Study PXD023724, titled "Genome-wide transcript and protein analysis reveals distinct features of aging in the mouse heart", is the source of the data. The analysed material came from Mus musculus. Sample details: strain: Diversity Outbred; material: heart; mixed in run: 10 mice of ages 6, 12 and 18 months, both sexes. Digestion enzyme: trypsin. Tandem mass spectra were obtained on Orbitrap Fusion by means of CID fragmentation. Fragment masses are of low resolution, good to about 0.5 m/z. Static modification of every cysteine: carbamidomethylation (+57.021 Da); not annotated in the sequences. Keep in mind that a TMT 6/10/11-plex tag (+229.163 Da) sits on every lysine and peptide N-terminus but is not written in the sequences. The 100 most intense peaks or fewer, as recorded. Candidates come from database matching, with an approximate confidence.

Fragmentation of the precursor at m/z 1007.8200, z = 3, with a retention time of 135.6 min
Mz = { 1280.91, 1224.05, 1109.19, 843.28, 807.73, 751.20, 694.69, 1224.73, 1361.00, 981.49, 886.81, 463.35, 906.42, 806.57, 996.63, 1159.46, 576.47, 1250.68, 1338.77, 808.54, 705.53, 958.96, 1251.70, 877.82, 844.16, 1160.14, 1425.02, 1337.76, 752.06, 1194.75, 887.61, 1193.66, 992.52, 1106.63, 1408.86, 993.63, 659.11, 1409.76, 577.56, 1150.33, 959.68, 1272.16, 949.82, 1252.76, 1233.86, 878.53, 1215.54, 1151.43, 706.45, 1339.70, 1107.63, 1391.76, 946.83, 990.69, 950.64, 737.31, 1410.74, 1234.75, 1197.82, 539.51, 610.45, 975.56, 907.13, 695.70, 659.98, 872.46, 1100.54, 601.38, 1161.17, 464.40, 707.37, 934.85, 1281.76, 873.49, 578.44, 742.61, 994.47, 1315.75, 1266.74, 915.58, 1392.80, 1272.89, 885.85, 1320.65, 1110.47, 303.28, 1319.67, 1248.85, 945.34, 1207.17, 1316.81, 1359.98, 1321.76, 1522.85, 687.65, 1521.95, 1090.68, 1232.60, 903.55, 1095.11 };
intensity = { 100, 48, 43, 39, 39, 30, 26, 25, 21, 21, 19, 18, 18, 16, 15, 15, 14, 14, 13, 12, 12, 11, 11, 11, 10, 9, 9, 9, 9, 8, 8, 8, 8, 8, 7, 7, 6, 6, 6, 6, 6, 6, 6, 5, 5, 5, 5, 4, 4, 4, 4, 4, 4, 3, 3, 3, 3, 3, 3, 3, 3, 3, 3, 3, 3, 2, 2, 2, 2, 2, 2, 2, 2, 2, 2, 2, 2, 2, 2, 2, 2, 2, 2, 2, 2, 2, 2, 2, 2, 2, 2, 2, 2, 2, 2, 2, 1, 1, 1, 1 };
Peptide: GHDAPM(+15.99)IAYDALLASGSNWTELCQR (confidence 0.99)
Calculated monoisotopic mass: 3020.4323 Da | Precursor error: +1.9 ppm | Cleavages seen: 15 of 24 | Protein: Inactive ADP-ribosyltransferase ARH2 (Adprhl1, Q8BGK2) | Residues: 272-296 | Precursor neutral mass: 3020.438 Da
Matched peaks: y2 at 303.28, y3 at 463.35, y3 M+1 at 464.40, b3 at 539.51, y4 at 576.47, y4 M+1 at 577.56, b4 at 610.45, b10^2 at 659.11, b11^2 at 694.69, y5 at 705.53, y5 M+1 at 706.45, b12^2 at 751.20, y6 at 806.57, b13^2 at 807.73, b14^2 at 843.28, b15-18^2 at 877.82, b15^2 at 886.81, b17^2 at 958.96, y7-17 at 975.56, y8 at 1106.63, y8 M+1 at 1107.63, b20^2 at 1159.46, y9 at 1193.66, b21^2 at 1224.05, y10 at 1250.68, y10 M+1 at 1251.70, y11 at 1337.76, y12-17 at 1391.76, y12-17 M+1 at 1392.80, y12 at 1408.86, y12 M+1 at 1409.76, y13 at 1521.95, y13 M+1 at 1522.85